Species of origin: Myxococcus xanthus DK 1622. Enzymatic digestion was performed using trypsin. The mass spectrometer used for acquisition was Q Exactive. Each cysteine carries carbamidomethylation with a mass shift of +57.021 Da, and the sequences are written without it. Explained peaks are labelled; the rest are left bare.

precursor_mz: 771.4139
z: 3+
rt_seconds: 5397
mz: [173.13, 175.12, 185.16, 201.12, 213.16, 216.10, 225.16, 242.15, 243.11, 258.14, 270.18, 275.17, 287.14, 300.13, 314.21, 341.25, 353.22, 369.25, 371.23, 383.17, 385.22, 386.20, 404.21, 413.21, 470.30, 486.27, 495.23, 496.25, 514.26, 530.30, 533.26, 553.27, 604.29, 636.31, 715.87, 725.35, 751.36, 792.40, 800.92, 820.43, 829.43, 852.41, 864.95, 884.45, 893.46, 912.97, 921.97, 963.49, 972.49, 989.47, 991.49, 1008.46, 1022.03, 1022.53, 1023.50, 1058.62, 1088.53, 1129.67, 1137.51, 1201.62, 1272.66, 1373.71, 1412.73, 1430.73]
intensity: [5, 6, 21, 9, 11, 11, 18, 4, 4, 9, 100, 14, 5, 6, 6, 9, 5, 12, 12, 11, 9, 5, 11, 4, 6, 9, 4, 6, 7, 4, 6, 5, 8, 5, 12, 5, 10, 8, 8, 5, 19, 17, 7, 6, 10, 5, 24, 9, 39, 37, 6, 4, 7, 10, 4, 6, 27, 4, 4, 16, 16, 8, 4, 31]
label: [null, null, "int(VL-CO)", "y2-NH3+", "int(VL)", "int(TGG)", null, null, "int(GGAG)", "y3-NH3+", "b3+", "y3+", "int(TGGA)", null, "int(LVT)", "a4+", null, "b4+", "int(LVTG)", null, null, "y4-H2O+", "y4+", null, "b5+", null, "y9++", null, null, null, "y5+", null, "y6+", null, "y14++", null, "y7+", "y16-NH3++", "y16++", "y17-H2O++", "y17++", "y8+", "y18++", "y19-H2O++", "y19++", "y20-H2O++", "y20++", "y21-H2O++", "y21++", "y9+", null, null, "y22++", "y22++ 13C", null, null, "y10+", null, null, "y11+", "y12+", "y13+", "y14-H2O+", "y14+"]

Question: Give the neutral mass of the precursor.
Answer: That works out to 2311.220 Da: (m/z − 1.00728) × 3.

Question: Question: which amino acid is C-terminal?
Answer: K (lysine).

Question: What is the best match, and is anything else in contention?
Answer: GVLVTGGAGGIGTALVHTFAEEGAK
Estimated confidence: 99%

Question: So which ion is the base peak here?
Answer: The signal at m/z 270.18 is annotated b3+: the first 3 residues (GVL), charge 1+.

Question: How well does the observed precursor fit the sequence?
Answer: Theoretical m/z = 771.4130, thus error = +1.1 ppm.

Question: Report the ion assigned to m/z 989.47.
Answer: At m/z 989.47 the ion is y9+, which denotes the last 9 residues (HTFAEEGAK), charge 1+.

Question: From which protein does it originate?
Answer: NAD dependent epimerase/dehydratase family protein (MXAN_4370, Q1D480), residues 9 to 33.